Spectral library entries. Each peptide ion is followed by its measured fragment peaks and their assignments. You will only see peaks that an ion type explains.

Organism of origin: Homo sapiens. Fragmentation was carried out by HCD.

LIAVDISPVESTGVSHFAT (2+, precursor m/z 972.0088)
'143.118','19' AV-CO internal
'171.113','7' AV internal
'185.129','9' IA internal
'199.180','54' a2
'201.124','21' IS internal
'227.174','69' b2
'286.139','36' AVD internal
'298.211','71' b3
'399.223','33' IAVD internal
'471.237','10' VSHF internal
'512.311','38' b5
'562.267','20' y5
'718.354','10' y7
'819.400','10' y8
'906.438','9' y9
'1231.593','100' y12
'1318.628','72' y13
'1431.737','10' y14
'1546.719','35' y15
'1645.803','9' y16
P(correct): 99%